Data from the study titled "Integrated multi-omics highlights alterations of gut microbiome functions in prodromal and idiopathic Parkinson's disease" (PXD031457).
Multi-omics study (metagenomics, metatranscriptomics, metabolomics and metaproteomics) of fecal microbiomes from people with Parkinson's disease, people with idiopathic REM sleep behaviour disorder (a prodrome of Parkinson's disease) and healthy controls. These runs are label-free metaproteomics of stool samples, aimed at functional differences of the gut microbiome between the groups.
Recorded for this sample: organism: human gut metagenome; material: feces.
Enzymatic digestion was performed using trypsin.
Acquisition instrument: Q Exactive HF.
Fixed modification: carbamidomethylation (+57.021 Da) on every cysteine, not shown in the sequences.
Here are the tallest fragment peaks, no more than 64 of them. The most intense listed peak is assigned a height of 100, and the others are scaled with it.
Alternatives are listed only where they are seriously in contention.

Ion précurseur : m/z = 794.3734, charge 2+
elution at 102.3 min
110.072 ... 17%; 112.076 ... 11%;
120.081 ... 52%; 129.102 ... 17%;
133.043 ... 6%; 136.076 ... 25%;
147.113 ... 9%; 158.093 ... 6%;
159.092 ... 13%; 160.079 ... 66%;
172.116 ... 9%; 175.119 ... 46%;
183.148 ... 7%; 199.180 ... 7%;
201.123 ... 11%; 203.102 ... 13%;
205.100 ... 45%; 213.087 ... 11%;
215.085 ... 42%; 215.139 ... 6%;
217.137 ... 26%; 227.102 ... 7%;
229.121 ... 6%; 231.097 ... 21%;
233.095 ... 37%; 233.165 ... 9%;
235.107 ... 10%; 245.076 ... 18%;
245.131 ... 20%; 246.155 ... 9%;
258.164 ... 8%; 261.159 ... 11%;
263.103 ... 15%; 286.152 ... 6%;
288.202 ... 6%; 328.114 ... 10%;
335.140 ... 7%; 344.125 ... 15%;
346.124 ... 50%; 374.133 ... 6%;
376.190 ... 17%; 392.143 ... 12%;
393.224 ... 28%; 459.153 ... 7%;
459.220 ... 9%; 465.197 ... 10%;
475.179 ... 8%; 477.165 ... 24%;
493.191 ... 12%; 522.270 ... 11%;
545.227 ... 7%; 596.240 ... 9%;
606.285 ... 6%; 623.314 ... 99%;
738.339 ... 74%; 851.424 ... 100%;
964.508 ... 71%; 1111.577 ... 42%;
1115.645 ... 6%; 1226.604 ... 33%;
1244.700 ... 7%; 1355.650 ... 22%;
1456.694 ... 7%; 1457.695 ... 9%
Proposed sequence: MTEDFLLDTEFAR 99%
PTMs: none
Calculated mass: 1586.7287 Da
Error: +2.3 ppm
Explained intensity: 73%
Bonds covered: 12 of 12
Precursor neutral mass: 1586.732 Da
Specificity: one end was not made by the enzyme
Order not shown by the fragments: none
Explained peaks: 120.081 is imm(F), 158.093 is y1-NH3, 175.119 is y1, 203.102 is int(TE-CO), 205.100 is a2, 213.087 is int(TE-H2O), 215.085 is b2-H2O, 231.097 is int(TE), 233.095 is b2, 233.165 is int(FL-CO), 235.107 is int(DF-CO), 245.076 is int(ED), 246.155 is y2, 261.159 is int(FL), 263.103 is int(DF), 328.114 is int(TED-H2O), 344.125 is b3-H2O, 346.124 is int(TED), 374.133 is int(EDF-H2O), 392.143 is int(EDF), 393.224 is y3, 459.153 is b4-H2O, 477.165 is b4, 493.191 is int(TEDF), 522.270 is y4, 606.285 is y5-NH3, 623.314 is y5, 738.339 is y6, 851.424 is y7, 964.508 is y8, 1111.577 is y9, 1226.604 is y10, 1355.650 is y11, 1456.694 is y12, 1457.695 is y12+i